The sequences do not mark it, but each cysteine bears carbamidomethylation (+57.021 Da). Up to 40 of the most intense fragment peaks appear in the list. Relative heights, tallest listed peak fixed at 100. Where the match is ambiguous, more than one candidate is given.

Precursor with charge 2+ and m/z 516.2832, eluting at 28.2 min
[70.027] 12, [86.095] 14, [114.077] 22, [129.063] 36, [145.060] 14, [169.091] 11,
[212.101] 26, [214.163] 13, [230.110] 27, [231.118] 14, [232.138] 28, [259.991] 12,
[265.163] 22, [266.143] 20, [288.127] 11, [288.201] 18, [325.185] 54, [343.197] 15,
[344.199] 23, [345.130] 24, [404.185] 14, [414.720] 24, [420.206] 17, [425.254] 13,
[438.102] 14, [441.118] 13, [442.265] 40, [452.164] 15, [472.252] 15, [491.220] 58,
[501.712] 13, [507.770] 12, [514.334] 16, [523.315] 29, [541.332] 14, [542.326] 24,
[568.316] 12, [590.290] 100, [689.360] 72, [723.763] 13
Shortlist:
#1 GATLVVSGDGR - 90%
Modified residues: none
Chemical formula: C42H74N14O16
Calculated mass: 1030.5407 Da
Error: +10.8 ppm
Share of listed intensity explained: 55%
Bonds covered: 6 of 10
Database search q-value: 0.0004
Fragment ions: 590.290 is y6, 689.360 is y7, 491.220 is y5, 325.185 is b4-H2O, 442.265 is b5, 523.315 is b6-H2O, 232.138 is y2, 230.110 is b3, 212.101 is b3-H2O, 343.197 is b4, 86.095 is Imm-L/I, 541.332 is b6, 404.185 is y4, 145.060 is internal SG, 507.770 is parent-NH3^2+

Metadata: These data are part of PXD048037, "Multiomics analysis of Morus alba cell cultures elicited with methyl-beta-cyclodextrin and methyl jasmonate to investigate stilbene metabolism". Taxonomy: Morus alba. Protease used: trypsin. These are CID spectra acquired on 6550 iFunnel Q-TOF LC/MS.